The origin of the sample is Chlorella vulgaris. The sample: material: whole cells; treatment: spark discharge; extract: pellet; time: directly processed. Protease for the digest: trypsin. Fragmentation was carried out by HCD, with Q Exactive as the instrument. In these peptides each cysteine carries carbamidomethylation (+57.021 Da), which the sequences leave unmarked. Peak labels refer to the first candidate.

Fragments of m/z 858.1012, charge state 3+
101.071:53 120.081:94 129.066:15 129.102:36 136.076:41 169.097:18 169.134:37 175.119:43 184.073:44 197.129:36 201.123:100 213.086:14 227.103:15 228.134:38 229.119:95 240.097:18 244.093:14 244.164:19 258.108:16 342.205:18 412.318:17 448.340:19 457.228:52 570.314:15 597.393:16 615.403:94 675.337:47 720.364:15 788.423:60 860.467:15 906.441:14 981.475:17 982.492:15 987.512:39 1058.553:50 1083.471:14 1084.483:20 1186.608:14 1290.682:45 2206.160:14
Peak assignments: y1 +R at 175.12, y6 at 675.34, y7 +L at 788.42, y9 +QA at 987.51, y10 +A at 1058.55, y11 +Q at 1186.61, b2 +DL at 229.12, b3 +L at 342.21, b4 +D at 457.23, b5 +I at 570.31, a2 at 201.12, internal-IN at 228.13, internal-QE-H2O at 240.10, internal-NE at 244.09, internal-QE at 258.11, Imm-Q at 101.07, Imm-F at 120.08
Best candidate: DLLDINGQIFQEQAQALNEVASR, probable, 90%
Chemical formula: C110H178N32O39
Calculated mass: 2571.2929 Da
Source protein: malate dehydrogenase (NADP(+)) (D9Q98_005791, A0A9D4TMM8)
Protein's organism: Chlorella vulgaris
Residues the ladder does not order: D1-L2, N6-E12, Q15-A16, N18-S22